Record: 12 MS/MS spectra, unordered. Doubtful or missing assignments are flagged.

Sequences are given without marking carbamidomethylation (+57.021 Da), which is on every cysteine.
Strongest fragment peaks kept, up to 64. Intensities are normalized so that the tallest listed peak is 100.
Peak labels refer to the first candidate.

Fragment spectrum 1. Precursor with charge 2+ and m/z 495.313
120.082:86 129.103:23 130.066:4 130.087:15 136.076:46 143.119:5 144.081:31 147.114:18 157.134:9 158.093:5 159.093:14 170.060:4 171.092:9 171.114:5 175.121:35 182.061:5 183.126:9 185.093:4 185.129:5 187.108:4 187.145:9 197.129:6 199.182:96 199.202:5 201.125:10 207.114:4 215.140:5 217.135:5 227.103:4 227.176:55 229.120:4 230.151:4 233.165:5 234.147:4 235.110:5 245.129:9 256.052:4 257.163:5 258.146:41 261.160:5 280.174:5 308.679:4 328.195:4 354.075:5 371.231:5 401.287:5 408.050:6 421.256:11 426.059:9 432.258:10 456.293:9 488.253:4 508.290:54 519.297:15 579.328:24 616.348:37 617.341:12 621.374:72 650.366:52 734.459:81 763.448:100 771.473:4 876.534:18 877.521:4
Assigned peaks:
175.12 y1 +R
432.26 y4 +SGL
579.33 y5 +F
650.37 y6 +A
763.45 y7 +L
876.53 y8 +L
227.18 b2 +IL
158.09 y1-NH3
328.20 y3-NH3
199.18 a2
143.12 int. GL-CO
157.13 int. LA-CO
171.11 int. GL
185.13 int. LA
207.11 int. FS-CO
235.11 int. FS
258.15 int. SGL
120.08 imm. F
Rank 1: ILLAFSGLR (secure, 99%)
Mods: none

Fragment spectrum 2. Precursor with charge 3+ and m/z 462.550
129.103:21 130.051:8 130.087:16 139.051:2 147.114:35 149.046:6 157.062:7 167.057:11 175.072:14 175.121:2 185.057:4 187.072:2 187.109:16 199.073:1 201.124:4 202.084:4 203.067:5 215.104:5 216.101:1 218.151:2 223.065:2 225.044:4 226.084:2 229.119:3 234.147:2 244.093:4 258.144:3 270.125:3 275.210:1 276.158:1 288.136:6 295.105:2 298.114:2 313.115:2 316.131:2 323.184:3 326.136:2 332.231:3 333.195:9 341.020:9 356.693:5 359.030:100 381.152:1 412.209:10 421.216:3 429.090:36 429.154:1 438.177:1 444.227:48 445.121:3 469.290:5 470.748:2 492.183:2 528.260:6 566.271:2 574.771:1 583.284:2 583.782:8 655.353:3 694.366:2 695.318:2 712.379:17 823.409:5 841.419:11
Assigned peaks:
147.11 y1 +K
275.21 y2 +K
332.23 y3 +G
469.29 y4 +H
655.35 y6 +GE
712.38 y7 +G
356.69 y7++
841.42 y8 +E
421.22 y8++
470.75 y9++ +V
528.26 y10++ +D
203.07 b2 +DS
129.10 y1-H2O
130.09 y1-NH3
694.37 y7-H2O
823.41 y8-H2O
412.21 y8-H2O++
583.28 y11-H2O++
583.78 y11-NH3++
185.06 b2-H2O
313.12 b3-H2O
175.07 a2
226.08 int. EGG-H2O
244.09 int. EGG
323.18 int. HGK
381.15 int. GGEH
Rank 1: DSQDVEGGEHGKK (secure, 99%)
Mods: none

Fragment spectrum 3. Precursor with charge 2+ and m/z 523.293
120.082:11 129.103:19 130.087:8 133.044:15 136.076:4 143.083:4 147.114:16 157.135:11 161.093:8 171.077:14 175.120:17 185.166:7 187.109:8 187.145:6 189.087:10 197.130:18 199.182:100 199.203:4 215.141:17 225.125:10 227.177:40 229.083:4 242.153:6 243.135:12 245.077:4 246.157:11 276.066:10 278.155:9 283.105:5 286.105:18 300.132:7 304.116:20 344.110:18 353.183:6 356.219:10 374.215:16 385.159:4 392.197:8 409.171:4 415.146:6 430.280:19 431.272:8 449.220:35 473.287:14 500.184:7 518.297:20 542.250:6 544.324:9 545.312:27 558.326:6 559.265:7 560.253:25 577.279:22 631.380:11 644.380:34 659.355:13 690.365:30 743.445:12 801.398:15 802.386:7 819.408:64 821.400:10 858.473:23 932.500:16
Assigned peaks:
147.11 y1 +K
278.16 y2 +M
392.20 y3 +N
449.22 y4 +G
577.28 y5 +Q
690.37 y6 +I
819.41 y7 +E
932.50 y8 +L
227.18 b2 +LL
356.22 b3 +E
129.10 y1-H2O
130.09 y1-NH3
560.25 y5-NH3
801.40 y7-H2O
802.39 y7-NH3
199.18 a2
215.14 int. LE-CO
225.13 int. LE-H2O
242.15 int. IQ
243.14 int. LE
300.13 int. QGN
Rank 1: LLEIQGNMK (secure, 99%)
Mods: none

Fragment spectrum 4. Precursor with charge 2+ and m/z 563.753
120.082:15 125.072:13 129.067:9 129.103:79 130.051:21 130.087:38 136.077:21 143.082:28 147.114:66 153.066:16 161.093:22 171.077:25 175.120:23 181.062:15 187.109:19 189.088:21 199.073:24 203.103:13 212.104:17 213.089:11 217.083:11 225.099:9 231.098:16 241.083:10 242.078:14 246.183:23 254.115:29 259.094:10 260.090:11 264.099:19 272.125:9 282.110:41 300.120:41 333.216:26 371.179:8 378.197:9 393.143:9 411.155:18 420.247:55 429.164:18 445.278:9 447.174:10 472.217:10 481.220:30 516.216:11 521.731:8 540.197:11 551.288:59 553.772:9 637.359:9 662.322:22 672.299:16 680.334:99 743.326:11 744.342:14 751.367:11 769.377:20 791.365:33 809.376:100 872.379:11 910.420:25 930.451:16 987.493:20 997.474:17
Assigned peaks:
147.11 y1 +K
246.18 y2 +V
333.22 y3 +S
420.25 y4 +S
551.29 y5 +M
680.33 y6 +E
809.38 y7 +E
910.42 y8 +T
130.05 b1 +(ac)-S
217.08 b2 +S
447.17 b4 +TE
129.10 y1-H2O
130.09 y1-NH3
662.32 y6-H2O
791.37 y7-H2O
199.07 b2-H2O
300.12 b3-H2O
429.16 b4-H2O
189.09 a2
187.11 int. SV
203.10 int. TE-CO
213.09 int. TE-H2O
231.10 int. TE
241.08 int. EE-H2O
259.09 int. EE
Rank 1: (ac)-SSTEEMSSVK (secure, 99%)
Mods: acetylation on the N-terminus

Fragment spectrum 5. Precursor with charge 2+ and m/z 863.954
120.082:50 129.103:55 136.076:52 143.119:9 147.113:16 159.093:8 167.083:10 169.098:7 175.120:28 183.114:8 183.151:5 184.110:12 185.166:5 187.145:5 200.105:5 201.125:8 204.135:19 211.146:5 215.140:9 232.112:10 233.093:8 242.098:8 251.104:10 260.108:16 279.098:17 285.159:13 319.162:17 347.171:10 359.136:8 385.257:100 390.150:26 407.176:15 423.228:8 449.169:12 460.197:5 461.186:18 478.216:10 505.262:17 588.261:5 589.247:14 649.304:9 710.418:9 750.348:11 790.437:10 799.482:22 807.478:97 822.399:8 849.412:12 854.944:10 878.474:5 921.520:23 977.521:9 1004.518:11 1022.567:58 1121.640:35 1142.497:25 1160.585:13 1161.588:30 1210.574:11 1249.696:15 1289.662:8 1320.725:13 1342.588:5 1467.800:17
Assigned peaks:
175.12 y1 +R
385.26 y3 +PI
710.42 y6 +PID
807.48 y7 +P
921.52 y8 +N
1022.57 y9 +T
1121.64 y10 +V
1249.70 y11 +Q
1320.73 y12 +A
1467.80 y13 +F
260.11 b2 +QM
407.18 b3 +F
478.22 b4 +A
242.10 b2-H2O
390.15 b3-NH3
461.19 b4-NH3
588.26 b5-H2O
589.25 b5-NH3
232.11 a2
854.94 parent-H2O++
183.11 int. VT-H2O
183.15 int. PI-CO
200.11 int. AQ
201.13 int. VT
211.15 int. PI
347.17 int. FAQ
423.23 int. PPID
120.08 imm. F
Rank 1: QMFAQVTNPPIDPIR (secure, 99%)
Mods: none

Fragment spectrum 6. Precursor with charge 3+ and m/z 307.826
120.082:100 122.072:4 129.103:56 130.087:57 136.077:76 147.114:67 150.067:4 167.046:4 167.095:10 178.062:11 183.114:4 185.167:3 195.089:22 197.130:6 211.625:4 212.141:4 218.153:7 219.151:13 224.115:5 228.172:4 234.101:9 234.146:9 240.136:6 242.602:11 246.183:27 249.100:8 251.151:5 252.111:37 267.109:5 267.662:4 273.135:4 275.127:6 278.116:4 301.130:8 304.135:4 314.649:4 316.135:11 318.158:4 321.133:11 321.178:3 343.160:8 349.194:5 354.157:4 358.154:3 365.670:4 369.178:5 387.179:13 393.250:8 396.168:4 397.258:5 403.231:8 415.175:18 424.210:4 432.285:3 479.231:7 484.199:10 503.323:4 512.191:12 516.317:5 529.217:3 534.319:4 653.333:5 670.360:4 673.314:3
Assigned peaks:
147.11 y1 +K
246.18 y2 +V
393.25 y3 +F
197.13 y3++
670.36 y5 +YN
252.11 b3 +GGH
415.18 b4 +Y
529.22 b5 +N
129.10 y1-H2O
130.09 y1-NH3
228.17 y2-H2O
653.33 y5-NH3
424.21 y7-NH3++
234.10 b3-H2O
512.19 b5-NH3
224.12 a3
387.18 a4
167.10 int. GH-CO
195.09 int. GH
273.14 int. HY-CO
278.12 int. YN
301.13 int. HY
358.15 int. GHY
120.08 imm. F
136.08 imm. Y
Rank 1: GGHYNFVK (secure, 98%)
Mods: none

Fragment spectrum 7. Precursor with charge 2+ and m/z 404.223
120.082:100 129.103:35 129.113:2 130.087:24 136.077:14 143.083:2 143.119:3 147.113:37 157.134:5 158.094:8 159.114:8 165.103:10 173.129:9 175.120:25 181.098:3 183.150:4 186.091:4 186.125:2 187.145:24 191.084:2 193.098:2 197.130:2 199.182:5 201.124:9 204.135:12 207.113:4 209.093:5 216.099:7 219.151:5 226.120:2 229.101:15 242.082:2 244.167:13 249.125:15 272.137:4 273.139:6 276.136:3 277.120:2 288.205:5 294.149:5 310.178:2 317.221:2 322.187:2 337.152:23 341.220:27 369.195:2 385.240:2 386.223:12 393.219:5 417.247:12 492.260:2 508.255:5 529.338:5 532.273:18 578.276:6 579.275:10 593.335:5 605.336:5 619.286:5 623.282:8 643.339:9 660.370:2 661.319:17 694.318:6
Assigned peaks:
147.11 y1 +K
204.14 y2 +G
317.22 y3 +I
660.37 y6 +QTN
276.14 b2 +FQ
129.10 y1-H2O
130.09 y1-NH3
186.13 y2-H2O
643.34 y6-NH3
120.08 imm. F
Rank 1: FQTNIGK (probable, 95%)
Mods: none

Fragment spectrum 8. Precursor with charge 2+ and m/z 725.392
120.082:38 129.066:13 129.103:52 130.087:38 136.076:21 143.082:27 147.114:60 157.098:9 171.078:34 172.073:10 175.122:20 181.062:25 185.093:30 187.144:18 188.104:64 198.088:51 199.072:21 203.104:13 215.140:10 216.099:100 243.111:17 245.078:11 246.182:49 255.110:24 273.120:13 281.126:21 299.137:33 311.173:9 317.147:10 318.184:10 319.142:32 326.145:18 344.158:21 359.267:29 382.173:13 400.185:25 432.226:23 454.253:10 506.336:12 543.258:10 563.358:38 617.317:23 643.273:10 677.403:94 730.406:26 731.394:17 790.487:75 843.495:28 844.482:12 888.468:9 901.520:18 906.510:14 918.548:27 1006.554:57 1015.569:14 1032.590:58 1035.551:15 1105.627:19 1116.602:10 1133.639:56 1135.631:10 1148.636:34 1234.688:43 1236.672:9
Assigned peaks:
147.11 y1 +K
246.18 y2 +V
359.27 y3 +I
506.34 y4 +F
563.36 y5 +G
677.40 y6 +N
790.49 y7 +I
918.55 y8 +Q
1032.59 y9 +N
1133.64 y10 +T
1234.69 y11 +T
216.10 b2 +NT
317.15 b3 +T
129.10 y1-H2O
130.09 y1-NH3
901.52 y8-NH3
1015.57 y9-NH3
1116.60 y10-NH3
198.09 b2-H2O
199.07 b2-NH3
299.14 b3-H2O
400.19 b4-H2O
643.27 b6-NH3
188.10 a2
172.07 int. NG
185.09 int. TT-H2O
203.10 int. TT
243.11 int. NQ
318.18 int. GFI
319.14 int. NGF
326.15 int. TNQ-H2O
344.16 int. TNQ
432.23 int. INGF
120.08 imm. F
Rank 1: NTTTNQINGFIVK (secure, 99%)
Mods: none

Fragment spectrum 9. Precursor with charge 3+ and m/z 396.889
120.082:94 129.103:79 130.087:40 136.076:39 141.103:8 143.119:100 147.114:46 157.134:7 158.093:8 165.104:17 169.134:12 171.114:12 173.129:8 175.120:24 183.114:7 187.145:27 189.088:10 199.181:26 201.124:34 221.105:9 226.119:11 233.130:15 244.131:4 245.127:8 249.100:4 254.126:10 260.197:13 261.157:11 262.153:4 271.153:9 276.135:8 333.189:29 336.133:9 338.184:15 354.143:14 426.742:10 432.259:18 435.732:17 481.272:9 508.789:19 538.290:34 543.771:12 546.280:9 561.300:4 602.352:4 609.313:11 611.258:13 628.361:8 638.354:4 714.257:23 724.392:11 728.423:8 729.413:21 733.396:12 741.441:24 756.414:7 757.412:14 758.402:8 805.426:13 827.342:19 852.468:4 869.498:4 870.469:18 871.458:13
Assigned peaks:
175.12 y1 +R
262.15 y2 +S
333.19 y3 +A
432.26 y4 +V
561.30 y5 +E
805.43 y7 +PF
481.27 y8++ +R
538.29 y9++ +N
628.36 b5
757.41 b6 +E
158.09 y1-NH3
245.13 y2-NH3
729.41 a6
120.08 imm. F
Rank 1: LNRPFEVASR (secure, 99%)
Mods: none

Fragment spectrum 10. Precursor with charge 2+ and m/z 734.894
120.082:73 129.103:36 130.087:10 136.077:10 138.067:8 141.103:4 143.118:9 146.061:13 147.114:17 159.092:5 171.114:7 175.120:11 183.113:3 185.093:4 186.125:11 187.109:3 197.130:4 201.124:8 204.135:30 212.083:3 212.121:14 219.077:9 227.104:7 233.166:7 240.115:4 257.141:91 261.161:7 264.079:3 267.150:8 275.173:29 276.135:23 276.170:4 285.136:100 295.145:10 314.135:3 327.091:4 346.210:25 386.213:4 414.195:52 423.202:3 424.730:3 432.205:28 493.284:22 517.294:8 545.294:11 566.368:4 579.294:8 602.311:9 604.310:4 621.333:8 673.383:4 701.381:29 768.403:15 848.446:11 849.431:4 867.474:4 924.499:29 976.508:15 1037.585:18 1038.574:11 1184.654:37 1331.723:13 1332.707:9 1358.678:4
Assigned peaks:
147.11 y1 +K
204.14 y2 +G
275.17 y3 +A
346.21 y4 +A
493.28 y5 +F
621.33 y6 +Q
768.40 y7 +F
867.47 y8 +V
924.50 y9 +G
1037.59 y10 +I
1184.65 y11 +F
1331.72 y12 +F
285.14 b2 +HF
432.21 b3 +F
545.29 b4 +I
602.31 b5 +G
701.38 b6 +V
848.45 b7 +F
424.73 b7++
976.51 b8 +Q
129.10 y1-H2O
130.09 y1-NH3
186.13 y2-H2O
187.11 y2-NH3
604.31 y6-NH3
414.20 b3-H2O
257.14 a2
517.29 a4
673.38 a6
143.12 int. IG-CO
171.11 int. IG
233.17 int. FI-CO
261.16 int. FI
267.15 int. FF-CO
276.14 int. FQ
295.15 int. FF
423.20 int. FQF
120.08 imm. F
Rank 1: HFFIGVFQFAAGK (secure, 99%)
Mods: none

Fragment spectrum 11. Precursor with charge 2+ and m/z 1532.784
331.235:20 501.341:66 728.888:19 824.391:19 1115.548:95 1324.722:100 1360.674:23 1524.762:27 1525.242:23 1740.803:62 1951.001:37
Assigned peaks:
331.24 y3 +AIK
501.34 y5 +AV
1324.72 y13
1115.55 b10
1740.80 b16
Rank 1: TSQVTVTFHNPGVQEDPACGPLLDAVAIK (uncertain, 60%)

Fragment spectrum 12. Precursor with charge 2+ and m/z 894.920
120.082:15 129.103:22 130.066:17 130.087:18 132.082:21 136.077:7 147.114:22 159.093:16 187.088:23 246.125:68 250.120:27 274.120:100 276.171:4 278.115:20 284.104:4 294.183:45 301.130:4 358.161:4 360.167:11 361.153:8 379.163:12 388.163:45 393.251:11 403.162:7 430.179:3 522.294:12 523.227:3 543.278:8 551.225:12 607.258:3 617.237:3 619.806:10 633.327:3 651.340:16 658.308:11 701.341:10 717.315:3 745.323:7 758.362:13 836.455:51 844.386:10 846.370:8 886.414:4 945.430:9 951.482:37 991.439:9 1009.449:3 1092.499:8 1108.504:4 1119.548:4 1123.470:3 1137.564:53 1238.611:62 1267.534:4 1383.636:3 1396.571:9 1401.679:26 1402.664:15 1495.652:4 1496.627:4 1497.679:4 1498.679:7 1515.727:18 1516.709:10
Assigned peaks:
147.11 y1 +K
294.18 y2 +F
393.25 y3 +V
522.29 y4 +E
651.34 y5 +E
836.46 y7 +GK
951.48 y8 +D
1137.56 y9 +W
1238.61 y10 +T
619.81 y10++
1401.68 y11 +Y
701.34 y11++
1515.73 y12 +N
758.36 y12++
274.12 b2 +SW
388.16 b3 +N
551.23 b4 +Y
1267.53 b10
1396.57 b11 +E
1495.65 b12 +V
129.10 y1-H2O
130.09 y1-NH3
276.17 y2-H2O
633.33 y5-H2O
1119.55 y9-H2O
1498.68 y12-NH3
246.13 a2
360.17 a3
886.41 parent-NH3++
250.12 int. NY-CO
278.12 int. NY
301.13 int. WN
358.16 int. EEV
361.15 int. NYT-H2O
379.16 int. NYT
403.16 int. TWD
120.08 imm. F
136.08 imm. Y
159.09 imm. W
Rank 1: SWNYTWDGKEEVFK (secure, 99%)
Mods: none
Protein: Bet v I/Major latex protein domain-containing protein (At4g23680, A0A178V4S8)

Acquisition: Sample source (organism): Arabidopsis thaliana. Enzyme used for proteolysis: trypsin. The instrument used was Q Exactive.